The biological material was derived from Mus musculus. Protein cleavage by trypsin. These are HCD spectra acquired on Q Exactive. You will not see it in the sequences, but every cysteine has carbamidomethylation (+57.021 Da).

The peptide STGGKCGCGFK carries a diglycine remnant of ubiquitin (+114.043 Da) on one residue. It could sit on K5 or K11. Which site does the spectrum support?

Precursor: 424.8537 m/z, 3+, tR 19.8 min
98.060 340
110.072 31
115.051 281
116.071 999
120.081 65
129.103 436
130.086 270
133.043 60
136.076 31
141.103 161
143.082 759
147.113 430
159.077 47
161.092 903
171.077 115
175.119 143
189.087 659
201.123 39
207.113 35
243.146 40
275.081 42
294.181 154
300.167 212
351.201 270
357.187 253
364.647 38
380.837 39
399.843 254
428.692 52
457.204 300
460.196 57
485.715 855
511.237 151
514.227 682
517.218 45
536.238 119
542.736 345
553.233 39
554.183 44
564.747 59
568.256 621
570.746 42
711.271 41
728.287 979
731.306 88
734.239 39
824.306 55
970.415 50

So it is K5: STGGK[+114.0429]CGCGFK. y1 at 147.113, y5 at 568.256 and y6 at 728.287: consistent with K5, not with K11.

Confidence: 99%
Explained peaks: {"147.113": "y1", "294.181": "y2", "351.201": "y3", "511.237": "y4", "568.256": "y5", "728.287": "y6", "364.647": "y6(2+)", "970.415": "y7", "485.715": "y7(2+)", "514.227": "y8(2+)", "542.736": "y9(2+)", "189.087": "b2", "129.103": "y1-18", "130.086": "y1-17", "171.077": "b2-18", "161.092": "a2", "115.051": "GG internal", "159.077": "TG internal", "275.081": "GCG internal", "300.167": "GK[+114.0429] internal", "357.187": "GGK[+114.0429] internal", "460.196": "GK[+114.0429]C internal", "517.218": "GGK[+114.0429]C internal", "120.081": "immonium F", "133.043": "immonium C(cam)"}